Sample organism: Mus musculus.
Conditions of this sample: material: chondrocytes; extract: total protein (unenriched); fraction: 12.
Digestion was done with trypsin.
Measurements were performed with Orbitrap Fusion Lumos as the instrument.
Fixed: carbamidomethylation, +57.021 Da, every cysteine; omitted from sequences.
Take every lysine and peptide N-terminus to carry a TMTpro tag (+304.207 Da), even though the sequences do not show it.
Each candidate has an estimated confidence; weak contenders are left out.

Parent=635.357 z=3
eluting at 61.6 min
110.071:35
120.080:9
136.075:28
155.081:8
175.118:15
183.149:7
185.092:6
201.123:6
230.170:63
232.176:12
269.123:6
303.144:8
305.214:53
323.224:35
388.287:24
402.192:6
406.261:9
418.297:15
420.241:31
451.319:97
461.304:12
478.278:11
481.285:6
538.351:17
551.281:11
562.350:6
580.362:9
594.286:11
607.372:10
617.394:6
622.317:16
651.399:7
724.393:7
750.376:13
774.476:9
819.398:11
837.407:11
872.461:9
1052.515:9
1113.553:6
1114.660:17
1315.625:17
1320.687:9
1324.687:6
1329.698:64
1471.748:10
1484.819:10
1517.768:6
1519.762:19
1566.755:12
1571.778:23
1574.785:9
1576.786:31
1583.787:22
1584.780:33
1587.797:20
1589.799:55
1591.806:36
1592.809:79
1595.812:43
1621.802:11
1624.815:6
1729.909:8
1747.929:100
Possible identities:
  DMAQSIYRPSK 99%
Mods: only the fixed ones
Elemental formula: C71[13C]14H140N18[15N]4O24S
Matched intensity: 24%
Bond coverage: 8 of 10
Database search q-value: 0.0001
Organism: Mus musculus
Observed mass: 1903.049 Da
Fragment annotation: y1 451.32, y2 538.35, y10 1484.82, b1 420.24, b2 551.28, b3 622.32, b4 750.38, b5 837.41, b7 1113.55, y3-18 617.39, y4-17 774.48, b5-18 819.40, imm. Y 136.08, cleaved tag 305.21